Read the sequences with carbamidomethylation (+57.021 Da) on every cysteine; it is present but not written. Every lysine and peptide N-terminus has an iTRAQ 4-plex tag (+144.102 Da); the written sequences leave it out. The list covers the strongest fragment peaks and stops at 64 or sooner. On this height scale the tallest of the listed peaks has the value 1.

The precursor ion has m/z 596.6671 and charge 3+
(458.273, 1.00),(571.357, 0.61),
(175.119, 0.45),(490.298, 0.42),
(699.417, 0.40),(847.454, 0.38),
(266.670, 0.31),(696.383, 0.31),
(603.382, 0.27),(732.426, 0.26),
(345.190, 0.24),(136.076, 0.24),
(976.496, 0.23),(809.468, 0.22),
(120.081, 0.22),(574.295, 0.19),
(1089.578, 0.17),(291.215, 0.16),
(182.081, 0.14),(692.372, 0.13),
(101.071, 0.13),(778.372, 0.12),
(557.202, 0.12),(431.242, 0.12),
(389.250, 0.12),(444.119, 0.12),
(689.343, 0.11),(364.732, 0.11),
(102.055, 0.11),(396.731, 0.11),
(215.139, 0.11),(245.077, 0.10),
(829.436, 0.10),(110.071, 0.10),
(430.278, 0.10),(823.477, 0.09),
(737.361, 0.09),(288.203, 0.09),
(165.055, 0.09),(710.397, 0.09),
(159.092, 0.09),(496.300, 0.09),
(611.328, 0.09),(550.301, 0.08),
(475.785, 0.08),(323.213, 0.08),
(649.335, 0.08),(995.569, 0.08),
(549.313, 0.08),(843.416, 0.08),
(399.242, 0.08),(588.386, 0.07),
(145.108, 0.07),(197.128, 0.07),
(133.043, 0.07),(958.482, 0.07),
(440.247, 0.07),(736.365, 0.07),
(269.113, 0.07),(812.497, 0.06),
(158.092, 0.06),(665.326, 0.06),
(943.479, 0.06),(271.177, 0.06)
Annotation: Q immonium at 101.071, E immonium at 102.055, intact tag at 145.108, y1-NH3 at 158.092, y1 at 175.119, int(IT-H2O) at 197.128, int(IT) at 215.139, int(ED) at 245.077, y2-NH3 at 271.177, y2 at 288.203, b2 at 345.190, y3 at 389.250, a3 at 430.278, b3 at 458.273, y4 at 490.298, b4 at 571.357, y5 at 603.382, b5 at 699.417, y6 at 732.426, b6 at 812.497, y7-H2O at 829.436, y7 at 847.454, y8-H2O at 958.482, y8 at 976.496, y9 at 1089.578
Ranking:
1) AELIQLEDEITTLR - 0.99
Elemental formula: C75[13C]3H134N19[15N]O27 | Bond coverage: 12 of 13 | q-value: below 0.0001 | Source protein: Tumor protein D53 (Tpd52l1, O54818) | Protein positions: 41-54 | Species: Mus musculus | Neutral mass: 1786.979 Da | Order not shown by the fragments: A1-E2

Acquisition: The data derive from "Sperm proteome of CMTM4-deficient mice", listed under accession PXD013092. Material from Mus musculus was analysed. The sample: material: sperm; itraq mix: Cmtm4 knockout and wild type. The digestion used trypsin. Spectra from Q Exactive.